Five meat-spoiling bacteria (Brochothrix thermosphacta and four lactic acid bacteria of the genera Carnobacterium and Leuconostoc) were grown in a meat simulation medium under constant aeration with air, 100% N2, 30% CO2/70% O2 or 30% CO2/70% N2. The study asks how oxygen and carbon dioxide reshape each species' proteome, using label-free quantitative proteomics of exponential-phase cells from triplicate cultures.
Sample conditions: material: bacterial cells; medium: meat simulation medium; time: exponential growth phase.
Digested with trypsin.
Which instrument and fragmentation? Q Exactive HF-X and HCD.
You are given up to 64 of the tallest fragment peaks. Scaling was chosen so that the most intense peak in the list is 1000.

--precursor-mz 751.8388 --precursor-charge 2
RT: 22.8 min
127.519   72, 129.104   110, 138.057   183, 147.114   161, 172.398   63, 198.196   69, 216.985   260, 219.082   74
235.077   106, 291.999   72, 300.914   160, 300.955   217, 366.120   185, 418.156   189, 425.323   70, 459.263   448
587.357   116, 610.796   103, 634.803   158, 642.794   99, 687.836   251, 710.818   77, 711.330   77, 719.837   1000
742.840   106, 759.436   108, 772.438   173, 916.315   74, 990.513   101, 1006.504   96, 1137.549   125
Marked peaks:
719.837: prec-CH4SO^2
459.263: y(4)
366.120: b(3)
772.438: y(7)
147.114: y(1)
1137.549: y(10)
587.357: y(5)
129.104: y(1)-H2O
742.840: prec-H2O^2
610.796: y(11)-CH4SO^2
642.794: y(11)^2
1006.504: y(9)
219.082: b(2)
916.315: b(8)
Interpretation: SMM[+15.9949]MSM[+15.9949]GQKPSQK (prob. 0.30); else SMM[+15.9949]M[+15.9949]SMGQKPSQK (prob. 0.20); else SM[+15.9949]MM[+15.9949]SMGQKPSQK (prob. 0.20); else SM[+15.9949]MMSM[+15.9949]GQKPSQK (prob. 0.20)